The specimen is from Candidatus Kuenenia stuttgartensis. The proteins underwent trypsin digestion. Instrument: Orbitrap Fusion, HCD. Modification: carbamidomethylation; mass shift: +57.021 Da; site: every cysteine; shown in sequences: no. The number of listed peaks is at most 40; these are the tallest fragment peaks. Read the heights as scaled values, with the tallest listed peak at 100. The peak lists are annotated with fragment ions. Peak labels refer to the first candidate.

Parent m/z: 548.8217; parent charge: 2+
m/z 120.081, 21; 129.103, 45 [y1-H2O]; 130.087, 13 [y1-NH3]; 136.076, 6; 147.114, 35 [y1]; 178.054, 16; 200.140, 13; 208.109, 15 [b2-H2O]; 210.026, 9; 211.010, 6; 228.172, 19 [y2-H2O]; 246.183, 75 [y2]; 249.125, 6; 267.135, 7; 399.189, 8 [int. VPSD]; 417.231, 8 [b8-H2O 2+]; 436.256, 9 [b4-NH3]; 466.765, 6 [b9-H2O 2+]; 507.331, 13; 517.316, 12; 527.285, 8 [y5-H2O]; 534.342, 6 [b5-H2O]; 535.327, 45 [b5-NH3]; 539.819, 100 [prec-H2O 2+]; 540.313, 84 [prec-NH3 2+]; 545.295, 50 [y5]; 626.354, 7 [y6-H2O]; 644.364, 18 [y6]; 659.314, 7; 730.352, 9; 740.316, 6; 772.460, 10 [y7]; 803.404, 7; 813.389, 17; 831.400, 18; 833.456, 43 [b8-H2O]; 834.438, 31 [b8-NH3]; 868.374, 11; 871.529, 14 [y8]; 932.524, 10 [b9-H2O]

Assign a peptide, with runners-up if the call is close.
{"QPVKVPSDVK": "high, 99%"}

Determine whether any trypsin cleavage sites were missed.
1, on the C-terminal side of K4.

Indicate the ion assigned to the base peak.
The identity of the m/z 539.819 peak is prec-H2O 2+: the whole peptide after loss of water.